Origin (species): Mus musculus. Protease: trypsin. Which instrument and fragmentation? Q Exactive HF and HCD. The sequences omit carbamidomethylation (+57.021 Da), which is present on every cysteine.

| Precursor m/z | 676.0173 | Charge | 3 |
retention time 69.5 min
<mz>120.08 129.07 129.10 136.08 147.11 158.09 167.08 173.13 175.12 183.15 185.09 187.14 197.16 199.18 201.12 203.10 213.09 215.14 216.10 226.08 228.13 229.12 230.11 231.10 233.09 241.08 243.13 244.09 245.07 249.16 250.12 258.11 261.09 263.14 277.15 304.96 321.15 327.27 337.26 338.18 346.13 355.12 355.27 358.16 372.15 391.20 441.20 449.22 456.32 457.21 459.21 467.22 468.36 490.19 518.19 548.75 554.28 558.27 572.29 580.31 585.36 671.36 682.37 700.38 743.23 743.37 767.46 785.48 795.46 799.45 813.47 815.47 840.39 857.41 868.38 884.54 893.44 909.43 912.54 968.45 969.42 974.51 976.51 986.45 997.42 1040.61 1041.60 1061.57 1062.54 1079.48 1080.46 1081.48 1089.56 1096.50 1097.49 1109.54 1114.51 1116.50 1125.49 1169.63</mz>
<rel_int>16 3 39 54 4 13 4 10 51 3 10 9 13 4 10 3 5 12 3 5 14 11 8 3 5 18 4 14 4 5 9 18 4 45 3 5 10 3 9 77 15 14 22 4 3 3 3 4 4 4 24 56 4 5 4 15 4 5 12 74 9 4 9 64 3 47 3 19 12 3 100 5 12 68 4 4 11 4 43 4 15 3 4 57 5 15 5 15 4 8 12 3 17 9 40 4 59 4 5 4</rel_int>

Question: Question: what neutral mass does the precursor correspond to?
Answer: 2025.030 Da, from (m/z − 1.00728) × 3.

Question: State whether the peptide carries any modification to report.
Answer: Nope.

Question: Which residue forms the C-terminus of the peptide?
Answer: The residue is arginine (R).

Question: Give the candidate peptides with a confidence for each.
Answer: {"KLITEDLVQENYLEYR": "firm, 99%"}

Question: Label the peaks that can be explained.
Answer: {"b7": 813.47, "y2": 338.18, "y4": 580.31, "y6": 857.41, "b6": 700.38, "y8": 1114.51, "y7": 986.45, "y3": 467.22, "Imm-Y": 136.08, "y1": 175.12, "y5": 743.37, "b8": 912.54, "y8-NH3": 1097.49, "internal ITED": 459.21, "b3": 355.27, "a7": 785.48, "internal QE": 258.11, "y8-H2O²⁺": 548.75, "internal TED": 346.13, "y7-NH3": 969.42, "internal VQ": 228.13, "internal EN": 244.09, "y1-NH3": 158.09, "y6-NH3": 840.39, "b7-H2O": 795.46, "internal IT": 215.14, "internal DL": 229.12, "internal DL-CO": 201.12, "y2-NH3": 321.15, "b3-H2O": 337.26, "internal IT-CO": 187.14, "b5": 585.36, "b6-H2O": 682.37, "y8-H2O": 1096.50, "internal QE-CO": 230.11, "internal EN-H2O": 226.08, "internal YL-CO": 249.16, "internal TE-H2O": 213.09, "a8": 884.54, "b4": 456.32, "internal LE": 243.13, "internal ED": 245.07, "internal EDL": 358.16, "y3-H2O": 449.22, "y7-H2O": 968.45, "b10": 1169.63, "internal TE-CO": 203.10, "a3": 327.27, "internal TE": 231.10, "internal QEN": 372.15, "internal NYL": 391.20, "internal EN-CO": 216.10, "internal YL": 277.15}